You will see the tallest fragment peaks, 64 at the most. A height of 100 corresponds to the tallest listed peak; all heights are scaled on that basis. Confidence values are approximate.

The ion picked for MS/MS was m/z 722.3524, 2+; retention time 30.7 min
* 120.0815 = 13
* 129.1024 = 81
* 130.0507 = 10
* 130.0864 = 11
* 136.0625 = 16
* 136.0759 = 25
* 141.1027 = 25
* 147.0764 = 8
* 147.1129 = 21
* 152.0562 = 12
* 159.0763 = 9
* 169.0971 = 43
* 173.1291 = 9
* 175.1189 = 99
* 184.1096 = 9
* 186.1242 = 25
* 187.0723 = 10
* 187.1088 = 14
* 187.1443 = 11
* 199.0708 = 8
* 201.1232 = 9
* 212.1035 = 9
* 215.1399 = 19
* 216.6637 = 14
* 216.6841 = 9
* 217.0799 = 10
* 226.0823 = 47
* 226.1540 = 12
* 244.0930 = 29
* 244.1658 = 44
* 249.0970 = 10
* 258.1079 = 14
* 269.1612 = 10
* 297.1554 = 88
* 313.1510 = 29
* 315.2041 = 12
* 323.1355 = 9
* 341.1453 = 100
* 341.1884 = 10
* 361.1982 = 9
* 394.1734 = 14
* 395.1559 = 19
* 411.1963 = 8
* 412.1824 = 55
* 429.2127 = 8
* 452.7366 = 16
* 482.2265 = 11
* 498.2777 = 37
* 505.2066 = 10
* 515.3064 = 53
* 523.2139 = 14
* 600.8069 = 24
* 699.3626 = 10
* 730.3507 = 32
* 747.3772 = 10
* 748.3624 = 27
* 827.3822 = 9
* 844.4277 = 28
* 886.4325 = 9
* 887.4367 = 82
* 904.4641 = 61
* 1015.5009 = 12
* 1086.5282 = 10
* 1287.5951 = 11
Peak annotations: 175.1189 -> y1 +R; 515.3064 -> y4 +PSR; 904.4641 -> y7 +PYE; 452.7366 -> y7²⁺; 600.8069 -> y10²⁺ +PAQ; 130.0507 -> b1 +(+42.01)-S; 244.0930 -> b2 +N; 341.1453 -> b3 +P; 412.1824 -> b4 +A; 498.2777 -> y4-NH3; 887.4367 -> y7-NH3; 1015.5009 -> y8-NH3; 1086.5282 -> y9-NH3; 226.0823 -> b2-H2O; 323.1355 -> b3-H2O; 394.1734 -> b4-H2O; 395.1559 -> b4-NH3; 523.2139 -> b5-NH3; 313.1510 -> a3; 141.1027 -> internal-PA-CO; 169.0971 -> internal-PA; 184.1096 -> internal-NP-CO; 212.1035 -> internal-NP; 297.1554 -> internal-PAQ; 411.1963 -> internal-NPAQ; 730.3507 -> internal-PYEPSR; 136.0759 -> imm(Y)
Hits:
1) (+42.01)-SNPAQPYEPSRR, probability 99%
Modifications: acetylation on the N-terminus
Precursor mass error: +0.0 ppm
Neutral mass: 1442.690 Da

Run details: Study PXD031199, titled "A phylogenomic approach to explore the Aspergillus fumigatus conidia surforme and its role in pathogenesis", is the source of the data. Recorded for this sample: material: conidial surface peptides (trypsin shaving); medium: potato dextrose agar. Cleaved with trypsin. What were the spectra measured on? Q Exactive HF.